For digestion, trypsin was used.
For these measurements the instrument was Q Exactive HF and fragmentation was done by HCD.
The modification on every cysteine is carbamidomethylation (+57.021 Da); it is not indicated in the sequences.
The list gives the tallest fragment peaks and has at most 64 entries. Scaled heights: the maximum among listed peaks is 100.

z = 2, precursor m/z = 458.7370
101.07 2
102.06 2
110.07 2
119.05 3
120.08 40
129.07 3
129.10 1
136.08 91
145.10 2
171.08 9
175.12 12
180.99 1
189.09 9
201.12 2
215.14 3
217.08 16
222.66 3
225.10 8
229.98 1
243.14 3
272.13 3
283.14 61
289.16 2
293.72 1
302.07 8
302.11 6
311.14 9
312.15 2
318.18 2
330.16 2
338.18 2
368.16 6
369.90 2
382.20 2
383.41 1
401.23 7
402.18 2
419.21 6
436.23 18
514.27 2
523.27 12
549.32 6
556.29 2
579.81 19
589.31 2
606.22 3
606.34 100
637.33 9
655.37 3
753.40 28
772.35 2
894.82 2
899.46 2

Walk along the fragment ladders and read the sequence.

The precursor at m/z 458.7370 with charge 2+ has a neutral mass of 915.459 Da.

From a start of water plus a proton (19.018), the y ions read from the C-terminal end:
y1 175.12: +156.10 = R
y2 289.16: +114.04 = N
y3 436.23: +147.07 = F
y4 549.32: +113.09 = L/I
y5 606.34: +57.02 = G
y6 753.40: +147.06 = F
How far from the last y ion to MH+? 163.07 = Y

b series (read from the N-terminus; start 1.007, a proton):
b2 311.14: +310.13 = maybe F + Y; order not shown
b3 368.16: +57.02 = G

YFGIFNR, calculated mass 915.460 Da, is the peptide that was matched. Note that the steps do not separate L from I.

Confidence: firm, 99%
Matched peaks:
175.12	y1+
289.16	y2+
436.23	y3+
549.32	y4+
606.34	y5+
753.40	y6+
311.14	b2+
368.16	b3+
272.13	y2-NH3+
419.21	y3-NH3+
589.31	y5-NH3+
283.14	a2+
120.08	imm. F
136.08	imm. Y